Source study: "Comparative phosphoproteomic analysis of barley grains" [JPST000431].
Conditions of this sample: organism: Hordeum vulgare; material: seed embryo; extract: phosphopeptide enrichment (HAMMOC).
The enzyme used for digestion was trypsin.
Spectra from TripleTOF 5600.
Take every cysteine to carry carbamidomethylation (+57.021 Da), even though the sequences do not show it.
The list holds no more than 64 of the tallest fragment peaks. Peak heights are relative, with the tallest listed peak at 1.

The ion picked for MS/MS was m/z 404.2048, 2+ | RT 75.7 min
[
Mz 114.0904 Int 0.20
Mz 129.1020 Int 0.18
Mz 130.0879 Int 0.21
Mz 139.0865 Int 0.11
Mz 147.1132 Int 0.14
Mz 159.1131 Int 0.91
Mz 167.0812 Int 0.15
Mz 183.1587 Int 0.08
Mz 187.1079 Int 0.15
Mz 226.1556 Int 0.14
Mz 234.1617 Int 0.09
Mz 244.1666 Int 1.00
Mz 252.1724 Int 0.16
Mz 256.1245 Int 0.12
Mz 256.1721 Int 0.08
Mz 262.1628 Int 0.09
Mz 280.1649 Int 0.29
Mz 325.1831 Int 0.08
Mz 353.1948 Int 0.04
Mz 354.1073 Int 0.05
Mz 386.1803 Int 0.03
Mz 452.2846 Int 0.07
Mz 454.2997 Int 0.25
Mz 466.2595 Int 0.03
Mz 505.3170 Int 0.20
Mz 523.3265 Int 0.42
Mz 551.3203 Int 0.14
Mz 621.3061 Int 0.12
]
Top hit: SVS(ph)PLPK - 99%
Modifications: phosphorylation on S3 | Error: +1.4 ppm | Backbone bonds with an ion: 4 of 6 | Observed mass: 806.395 Da
Fragment matches:
- 129.1020: y1-H2O
- 130.0879: y1-NH3
- 147.1132: y1
- 159.1131: a2
- 187.1079: b2
- 226.1556: y2-H2O
- 244.1666: y2
- 262.1628: y5-H3PO4^2
- 354.1073: b3
- 454.2997: y4
- 523.3265: y5-H3PO4
- 621.3061: y5